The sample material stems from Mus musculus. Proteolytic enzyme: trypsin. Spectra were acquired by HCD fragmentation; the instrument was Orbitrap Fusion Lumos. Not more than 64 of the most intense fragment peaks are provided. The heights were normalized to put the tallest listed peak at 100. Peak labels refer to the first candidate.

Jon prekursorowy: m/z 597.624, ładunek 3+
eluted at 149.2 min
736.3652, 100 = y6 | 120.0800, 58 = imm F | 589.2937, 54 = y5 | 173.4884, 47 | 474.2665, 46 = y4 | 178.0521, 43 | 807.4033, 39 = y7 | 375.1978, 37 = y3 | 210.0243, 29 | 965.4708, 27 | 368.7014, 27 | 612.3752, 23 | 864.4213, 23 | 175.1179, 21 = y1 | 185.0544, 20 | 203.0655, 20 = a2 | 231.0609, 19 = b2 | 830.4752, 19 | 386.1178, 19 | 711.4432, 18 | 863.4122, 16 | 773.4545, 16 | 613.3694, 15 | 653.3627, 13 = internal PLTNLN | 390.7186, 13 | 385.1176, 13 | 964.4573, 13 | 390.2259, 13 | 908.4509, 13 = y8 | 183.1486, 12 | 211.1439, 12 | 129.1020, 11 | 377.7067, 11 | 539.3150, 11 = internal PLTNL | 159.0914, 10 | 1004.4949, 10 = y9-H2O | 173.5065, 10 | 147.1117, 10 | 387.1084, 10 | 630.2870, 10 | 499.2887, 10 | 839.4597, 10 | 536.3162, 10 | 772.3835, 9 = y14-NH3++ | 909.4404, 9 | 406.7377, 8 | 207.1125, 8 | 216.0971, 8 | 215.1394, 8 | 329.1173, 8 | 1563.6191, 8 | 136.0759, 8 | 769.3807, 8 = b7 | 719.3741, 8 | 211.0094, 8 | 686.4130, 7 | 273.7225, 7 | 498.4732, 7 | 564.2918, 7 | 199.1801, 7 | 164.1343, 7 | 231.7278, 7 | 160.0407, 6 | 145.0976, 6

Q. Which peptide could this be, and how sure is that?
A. DDPLTNLNTAFDVAER, 99%